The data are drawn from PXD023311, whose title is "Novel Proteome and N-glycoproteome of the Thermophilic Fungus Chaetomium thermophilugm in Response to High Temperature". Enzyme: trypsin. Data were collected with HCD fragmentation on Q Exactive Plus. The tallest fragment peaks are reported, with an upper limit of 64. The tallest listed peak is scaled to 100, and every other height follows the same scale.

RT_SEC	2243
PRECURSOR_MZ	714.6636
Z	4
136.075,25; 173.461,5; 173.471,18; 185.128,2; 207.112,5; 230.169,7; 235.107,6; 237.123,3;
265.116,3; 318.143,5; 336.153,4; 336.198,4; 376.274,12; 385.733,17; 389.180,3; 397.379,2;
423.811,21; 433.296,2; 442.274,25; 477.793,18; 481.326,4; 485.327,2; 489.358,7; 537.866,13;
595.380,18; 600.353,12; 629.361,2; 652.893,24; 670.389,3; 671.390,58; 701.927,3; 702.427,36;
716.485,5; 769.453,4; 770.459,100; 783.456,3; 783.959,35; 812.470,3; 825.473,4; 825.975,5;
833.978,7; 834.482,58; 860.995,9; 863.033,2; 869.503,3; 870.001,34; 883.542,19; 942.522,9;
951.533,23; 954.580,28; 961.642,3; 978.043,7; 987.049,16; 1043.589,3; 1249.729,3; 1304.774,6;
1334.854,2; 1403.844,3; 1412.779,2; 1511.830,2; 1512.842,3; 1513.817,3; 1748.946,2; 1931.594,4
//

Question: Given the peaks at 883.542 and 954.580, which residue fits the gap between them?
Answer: Observed difference: 71.038. Matching residue: alanine (A). Residue mass: 71.037.

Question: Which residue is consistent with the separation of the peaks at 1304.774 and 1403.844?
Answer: Delta = 99.070; match: valine (V) (residue mass 99.068).

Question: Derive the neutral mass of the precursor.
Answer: 2854.625 Da = 4 × (m/z − 1.00728).

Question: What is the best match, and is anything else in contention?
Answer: (tmt)-ALAN(deam)AVLAYATYVDDLDK(tmt)LK(tmt) (high)

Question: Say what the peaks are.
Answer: 136.08: imm. Y; 185.13: internal-LA; 207.11: internal-AY-CO; 230.17: whole tag; 235.11: internal-AY; 237.12: internal-TY-CO; 265.12: internal-TY; 318.14: internal-YAT-H2O; 336.15: internal-YAT; 376.27: y1; 423.81: y3^2+; 481.33: y4^2+; 485.33: b3; 489.36: y2; 537.87: y5^2+; 595.38: y6^2+; 600.35: b4; 652.89: y7^2+; 671.39: b5; 702.43: y8^2+; 770.46: b6; 783.96: y9^2+; 825.47: y10-H2O^2+; 825.98: y10-NH3^2+; 834.48: y10^2+; 861.00: y11-H2O^2+; 870.00: y11^2+; 883.54: b7; 942.52: y12-H2O^2+; 951.53: y12^2+; 954.58: b8; 961.64: y4; 978.04: y13-H2O^2+; 987.05: y13^2+; 1043.59: y14^2+; 1304.77: y7; 1403.84: y8